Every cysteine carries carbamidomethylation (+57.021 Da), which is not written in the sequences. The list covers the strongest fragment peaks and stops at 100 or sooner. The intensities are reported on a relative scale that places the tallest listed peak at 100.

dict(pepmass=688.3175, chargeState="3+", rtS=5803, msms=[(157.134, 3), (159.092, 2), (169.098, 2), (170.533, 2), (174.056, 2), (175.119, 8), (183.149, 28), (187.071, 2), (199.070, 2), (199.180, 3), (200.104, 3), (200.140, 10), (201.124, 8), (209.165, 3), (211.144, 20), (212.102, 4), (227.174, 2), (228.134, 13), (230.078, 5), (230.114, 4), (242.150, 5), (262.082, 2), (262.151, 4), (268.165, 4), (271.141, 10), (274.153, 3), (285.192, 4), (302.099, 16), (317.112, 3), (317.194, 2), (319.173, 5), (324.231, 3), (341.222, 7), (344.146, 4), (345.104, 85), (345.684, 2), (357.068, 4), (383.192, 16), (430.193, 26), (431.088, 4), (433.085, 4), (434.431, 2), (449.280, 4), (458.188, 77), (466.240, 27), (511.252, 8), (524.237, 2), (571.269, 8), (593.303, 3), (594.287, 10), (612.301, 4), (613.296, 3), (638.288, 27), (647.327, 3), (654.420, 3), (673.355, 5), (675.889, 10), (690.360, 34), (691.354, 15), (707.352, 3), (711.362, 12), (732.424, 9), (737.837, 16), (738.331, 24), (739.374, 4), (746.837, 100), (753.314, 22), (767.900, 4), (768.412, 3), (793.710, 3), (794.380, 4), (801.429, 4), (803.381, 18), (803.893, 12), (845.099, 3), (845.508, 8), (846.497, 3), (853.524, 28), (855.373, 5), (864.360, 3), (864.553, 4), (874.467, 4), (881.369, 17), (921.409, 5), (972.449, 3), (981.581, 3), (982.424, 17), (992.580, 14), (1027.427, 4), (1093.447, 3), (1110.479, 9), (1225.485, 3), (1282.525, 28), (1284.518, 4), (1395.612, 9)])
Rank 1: [Carbamyl]-ADDLLPLGDQTQDGDFGSR (prob. 99%)
PTMs: carbamylation on the N-terminus | Molecular formula: C85H131N25O35 | Calculated mass: 2061.9239 Da | Intensity explained: 64% | Cleavages seen: 15 of 18 | Species: Homo sapiens | Neutral mass: 2061.931 Da
Identified fragments: 175.119 is y1, 183.149 is int(LP-28), 199.180 is int(LL-28), 211.144 is int(LP), 212.102 is int(QT-18), 227.174 is int(LL), 230.078 is b2, 230.114 is int(QT), 262.151 is y2, 268.165 is int(PLG), 317.112 is a3, 319.173 is y3, 344.146 is int(DDL), 345.104 is b3, 383.192 is int(PLGD), 430.193 is a4, 458.188 is b4, 466.240 is y4, 511.252 is int(PLGDQ), 571.269 is b5, 612.301 is int(PLGDQT), 638.288 is y6, 737.837 is y14-18^2, 738.331 is y14-17^2, 746.837 is y14^2, 753.314 is y7, 794.380 is y15-18^2, 803.381 is y15^2, 881.369 is y8, 982.424 is y9, 1093.447 is y10-17, 1110.479 is y10, 1282.525 is y12, 1395.612 is y13

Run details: The sample was obtained from Homo sapiens. Conditions of this sample: strain: U2OS; treatment: untreated; time: 0 h; extract: His10-SUMO-2 conjugate purification (denaturing). Protease used: trypsin. Ion dissociation was performed by HCD.